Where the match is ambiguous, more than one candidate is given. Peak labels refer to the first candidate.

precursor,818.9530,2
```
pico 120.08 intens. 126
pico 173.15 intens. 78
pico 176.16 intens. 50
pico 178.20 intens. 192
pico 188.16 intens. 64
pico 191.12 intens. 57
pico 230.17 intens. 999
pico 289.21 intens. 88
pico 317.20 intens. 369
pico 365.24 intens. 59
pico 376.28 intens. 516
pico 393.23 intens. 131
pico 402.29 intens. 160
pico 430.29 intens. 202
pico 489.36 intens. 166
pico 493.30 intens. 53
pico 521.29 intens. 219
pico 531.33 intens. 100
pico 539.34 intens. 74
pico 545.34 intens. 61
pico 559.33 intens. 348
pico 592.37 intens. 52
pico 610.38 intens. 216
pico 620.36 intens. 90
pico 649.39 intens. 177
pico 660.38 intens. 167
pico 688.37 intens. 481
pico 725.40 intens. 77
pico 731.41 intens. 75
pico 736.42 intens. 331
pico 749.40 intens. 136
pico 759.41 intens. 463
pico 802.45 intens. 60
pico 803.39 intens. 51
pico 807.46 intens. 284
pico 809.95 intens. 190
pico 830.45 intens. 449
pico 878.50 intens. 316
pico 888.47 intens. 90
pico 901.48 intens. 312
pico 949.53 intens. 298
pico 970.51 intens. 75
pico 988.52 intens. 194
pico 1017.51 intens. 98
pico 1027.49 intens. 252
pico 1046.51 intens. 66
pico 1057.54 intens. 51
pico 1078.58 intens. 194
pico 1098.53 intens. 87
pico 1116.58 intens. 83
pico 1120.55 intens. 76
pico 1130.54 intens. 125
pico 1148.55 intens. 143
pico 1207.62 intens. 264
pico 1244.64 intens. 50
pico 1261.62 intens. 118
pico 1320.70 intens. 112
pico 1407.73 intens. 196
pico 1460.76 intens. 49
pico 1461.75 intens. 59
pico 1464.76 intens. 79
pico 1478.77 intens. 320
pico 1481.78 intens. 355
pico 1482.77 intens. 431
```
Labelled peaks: whole tag 230.17, y1 376.28, b4 688.37, b5 759.41, b6 830.45, b1 317.20, b3 559.33, y4 736.42, y6 878.50, b7 901.48, y7 949.53, y5 807.46, y9 1207.62, b2 430.29, b8 988.52, y8 1078.58, precursor-H2O^2 809.95, y3 649.39, a4 660.38, y2 489.36, a2 402.29, b9 1148.55, b9-H2O 1130.54, b10 1261.62, y10 1320.70, a3 531.33, a1 289.21, a9 1120.55, b8-H2O 970.51, a5 731.41, a6 802.45
Call: (tmt)-SIEEAAASC(cam)IK(tmt)
Estimated probability: 0.99
Modifications: a TMT 6/10/11-plex tag on the N-terminus, carbamidomethylation on C9 and a TMT 6/10/11-plex tag on K11
Formula: C64[13C]8H123N15[15N]2O23S
Calculated mass: 1635.8908 Da
Error: +0.4 ppm
Bond coverage: 10 of 10
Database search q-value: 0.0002
From protein: Acetyl-coenzyme A thioesterase (Acot12, Q9DBK0)
Taxon: Mus musculus
Neutral mass: 1635.891 Da

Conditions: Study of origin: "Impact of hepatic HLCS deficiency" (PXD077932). Taxon: Mus musculus. Conditions of this sample: run type: fraction series; material: liver; genotype: Hlcs floxed; time: 24 h fasted; tmt mix: eGFP-injected control and iCre-injected Hlcs liver knockout; fraction: 1. Peptides were produced with trypsin as the protease. Data were collected with HCD fragmentation on Orbitrap Fusion Lumos.